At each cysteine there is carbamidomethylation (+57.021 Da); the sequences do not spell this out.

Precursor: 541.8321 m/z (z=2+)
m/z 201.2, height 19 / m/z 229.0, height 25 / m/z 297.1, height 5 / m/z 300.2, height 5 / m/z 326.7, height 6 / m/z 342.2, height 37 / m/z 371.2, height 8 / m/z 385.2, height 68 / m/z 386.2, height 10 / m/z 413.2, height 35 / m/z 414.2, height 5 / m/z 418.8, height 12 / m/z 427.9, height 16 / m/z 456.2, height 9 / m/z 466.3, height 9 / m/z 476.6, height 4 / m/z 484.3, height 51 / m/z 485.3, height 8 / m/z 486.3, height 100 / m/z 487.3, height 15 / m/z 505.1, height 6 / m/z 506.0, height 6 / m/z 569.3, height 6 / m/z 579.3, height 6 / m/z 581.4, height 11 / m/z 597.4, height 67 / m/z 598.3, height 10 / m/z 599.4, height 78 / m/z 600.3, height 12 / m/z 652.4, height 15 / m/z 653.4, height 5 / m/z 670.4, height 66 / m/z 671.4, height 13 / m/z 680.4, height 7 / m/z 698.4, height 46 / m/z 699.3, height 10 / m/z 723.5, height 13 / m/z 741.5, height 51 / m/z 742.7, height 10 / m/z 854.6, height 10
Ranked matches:
1. DLLAALTPRI [99%]
Modified residues: none
Chemical formula: C49H87N13O14
Calculated mass: 1081.6495 Da
Share of listed intensity explained: 95%
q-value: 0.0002
Neutral mass: 1081.650 Da
Identified fragments: a2 = 201.2, b2 = 229.0, y5++ = 300.2, y6-H2O++ = 326.7, b3 = 342.2, y7++ = 371.2, y3 = 385.2, y3 iso1 = 386.2, b4 = 413.2, b4 iso1 = 414.2, y8-H2O++ = 418.8, y8++ = 427.9, b5-H2O = 466.3, b5 = 484.3, b5 iso1 = 485.3, y4 = 486.3, y4 iso1 = 487.3, a6 = 569.3, b6-H2O = 579.3, y5-H2O = 581.4, b6 = 597.4, b6 iso1 = 598.3, y5 = 599.4, y5 iso1 = 600.3, y6-H2O = 652.4, y6 = 670.4, y6 iso1 = 671.4, b7-H2O = 680.4, b7 = 698.4, b7 iso1 = 699.3, y7-H2O = 723.5, y7 = 741.5, y8 = 854.6

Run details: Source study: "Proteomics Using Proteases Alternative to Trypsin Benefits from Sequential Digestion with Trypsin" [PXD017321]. Source species: Schizosaccharomyces pombe OY26. Experimental condition: strain: oy26; material: whole cell lysate; extract: in-gel digest with AspN. The protease used was Asp-N. Instrument = LTQ Orbitrap Elite; fragmentation = CID. The fragment scans are low resolution (about ±0.5 m/z).